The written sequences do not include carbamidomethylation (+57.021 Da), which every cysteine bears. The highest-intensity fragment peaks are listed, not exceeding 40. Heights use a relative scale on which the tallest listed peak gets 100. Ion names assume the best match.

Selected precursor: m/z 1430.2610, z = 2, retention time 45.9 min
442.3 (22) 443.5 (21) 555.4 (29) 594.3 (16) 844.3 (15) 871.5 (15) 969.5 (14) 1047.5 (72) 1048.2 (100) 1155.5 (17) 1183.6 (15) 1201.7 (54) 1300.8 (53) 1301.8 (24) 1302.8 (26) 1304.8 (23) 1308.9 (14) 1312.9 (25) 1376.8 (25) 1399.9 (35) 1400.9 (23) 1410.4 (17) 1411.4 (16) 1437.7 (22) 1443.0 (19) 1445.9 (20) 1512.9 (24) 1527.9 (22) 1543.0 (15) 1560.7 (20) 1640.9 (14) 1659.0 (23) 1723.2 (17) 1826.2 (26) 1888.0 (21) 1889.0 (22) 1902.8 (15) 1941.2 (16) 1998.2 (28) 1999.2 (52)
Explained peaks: y4 442.3; y5 +L 555.4; y11 1201.7; y12 +V 1300.8; y13 +V 1399.9; y14 +I 1512.9; y15 +Q 1640.9; y17 +AN 1826.2; y18 +D 1941.2; y19 +G 1998.2; b17 1659.0; b7-18 594.3; y13 M+1 1400.9
Hits:
* GSLAGLLSYGDANQIVVEMASEVLPVVK	90%
Modified residues: none
Chemical formula: C127H211N31O41S
Matched intensity: 35%
Backbone bonds with an ion: 10 of 27
Protein's organism: Eubacterium limosum
Residues the ladder does not order: G1-Y9, A12-N13, E18-V23, P25-K28

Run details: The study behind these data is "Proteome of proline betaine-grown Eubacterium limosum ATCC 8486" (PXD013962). The analysed material came from Eubacterium limosum. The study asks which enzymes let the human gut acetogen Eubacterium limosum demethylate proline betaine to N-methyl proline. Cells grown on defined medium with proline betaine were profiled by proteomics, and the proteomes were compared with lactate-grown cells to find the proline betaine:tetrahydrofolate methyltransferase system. Conditions of this sample: strain: ATCC 8486; material: cells; medium: defined medium with 50 mM proline betaine; treatment: growth substrate proline betaine. The digestion used trypsin. Spectra from Orbitrap Fusion. Low-resolution MS/MS; allow 0.5 m/z on fragment masses.